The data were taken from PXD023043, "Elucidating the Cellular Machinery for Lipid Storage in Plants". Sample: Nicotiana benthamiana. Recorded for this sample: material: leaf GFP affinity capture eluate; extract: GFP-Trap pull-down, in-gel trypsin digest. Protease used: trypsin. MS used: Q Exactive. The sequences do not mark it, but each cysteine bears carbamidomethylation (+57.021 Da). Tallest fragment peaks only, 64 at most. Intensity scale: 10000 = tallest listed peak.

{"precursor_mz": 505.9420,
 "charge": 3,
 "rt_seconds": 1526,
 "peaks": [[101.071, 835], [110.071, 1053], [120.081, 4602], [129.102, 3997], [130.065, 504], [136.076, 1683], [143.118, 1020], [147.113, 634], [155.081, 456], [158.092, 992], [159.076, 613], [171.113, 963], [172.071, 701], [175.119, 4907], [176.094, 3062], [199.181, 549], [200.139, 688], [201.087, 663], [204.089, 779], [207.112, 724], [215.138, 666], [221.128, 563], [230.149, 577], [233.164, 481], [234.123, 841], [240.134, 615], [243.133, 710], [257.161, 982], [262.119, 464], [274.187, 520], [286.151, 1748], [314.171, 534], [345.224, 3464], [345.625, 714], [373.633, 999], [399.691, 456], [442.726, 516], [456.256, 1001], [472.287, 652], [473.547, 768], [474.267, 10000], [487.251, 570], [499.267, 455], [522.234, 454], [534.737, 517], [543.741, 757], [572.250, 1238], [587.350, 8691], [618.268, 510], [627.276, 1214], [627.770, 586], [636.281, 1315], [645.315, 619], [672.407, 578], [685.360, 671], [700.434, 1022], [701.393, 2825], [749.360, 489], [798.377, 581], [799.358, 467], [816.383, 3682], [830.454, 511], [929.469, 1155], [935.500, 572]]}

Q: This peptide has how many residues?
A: It contains 15 residues.

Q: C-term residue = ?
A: R, that is, arginine.

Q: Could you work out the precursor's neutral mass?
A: A neutral mass of 1514.804 Da follows from (m/z − 1.00728) × 3.

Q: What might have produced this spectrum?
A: TKGEAGTGNIIEAVR - near certain, 98%

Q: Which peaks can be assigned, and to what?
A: y4 (474.27), y5 (587.35), y1 (175.12), b9 (816.38), y3 (345.22), b10 (929.47), y6 (700.43), internal AV-CO (143.12), y4-H2O (456.26), y1-NH3 (158.09), y2-NH3 (257.16), internal AV (171.11), internal IE (243.13), internal GN (172.07), internal IE-CO (215.14), internal EA (201.09), b7 (645.32), internal GT (159.08), b9-H2O (798.38), b2 (230.15), b5 (487.25), internal IEA (314.17), y2 (274.19), b9-NH3 (799.36), b9-H2O²⁺ (399.69)

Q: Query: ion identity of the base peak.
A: The ion at m/z 474.267 is y4, corresponding to the last 4 residues (EAVR), charge 1+.

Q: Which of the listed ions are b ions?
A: b2, b5, b7, b9 and b10.

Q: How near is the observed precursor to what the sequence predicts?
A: The calculated value is m/z 505.9424, and the resulting error is -0.7 ppm.

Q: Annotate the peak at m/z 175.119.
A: m/z: 175.119 | Ion: y1 | Description: the last residue (R), charge 1+